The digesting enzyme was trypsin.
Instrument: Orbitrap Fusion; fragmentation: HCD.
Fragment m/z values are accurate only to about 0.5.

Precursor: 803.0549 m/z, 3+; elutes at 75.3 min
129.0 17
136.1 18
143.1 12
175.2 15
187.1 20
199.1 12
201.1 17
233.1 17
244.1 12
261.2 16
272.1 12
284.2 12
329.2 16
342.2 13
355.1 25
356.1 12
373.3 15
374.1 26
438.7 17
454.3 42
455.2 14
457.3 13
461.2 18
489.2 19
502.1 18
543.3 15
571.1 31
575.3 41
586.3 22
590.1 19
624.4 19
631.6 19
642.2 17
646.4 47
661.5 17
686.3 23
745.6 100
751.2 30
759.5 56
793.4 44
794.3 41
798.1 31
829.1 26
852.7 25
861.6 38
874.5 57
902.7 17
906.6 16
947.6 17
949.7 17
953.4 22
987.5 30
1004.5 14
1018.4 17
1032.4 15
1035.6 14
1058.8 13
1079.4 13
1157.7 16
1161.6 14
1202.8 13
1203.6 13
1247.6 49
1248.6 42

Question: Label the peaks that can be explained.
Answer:
ion	m/z
y1	175.2
y4	461.2
y5	575.3
y6	646.4
y7	759.5
y8	874.5
y9	987.5
y11	1247.6
y11(2+)	624.4
y15(2+)	861.6
y18(2+)	1018.4
b2	143.1
b3	272.1
b4	373.3
b7	686.3
b4-H2O	355.1
b5-H2O	454.3
a3	244.1
Y immonium	136.1
b5-H2O 13C	455.2
y11 13C	1248.6

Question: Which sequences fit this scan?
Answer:
- AAETVVDPEM[Oxidation]TPYLDIANQTGR - 99%

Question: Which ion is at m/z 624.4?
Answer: That peak, m/z 624.4, is y11(2+): the last 11 residues (PYLDIANQTGR), charge 2+.

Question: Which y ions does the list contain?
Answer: y1, y4, y5, y6, y7, y8, y9, y11, y15 and y18.

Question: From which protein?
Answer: NEDD8 ultimate buster 1 (NUB1, Q9Y5A7), residues 200 to 221.

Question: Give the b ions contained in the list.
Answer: b2, b3, b4 and b7.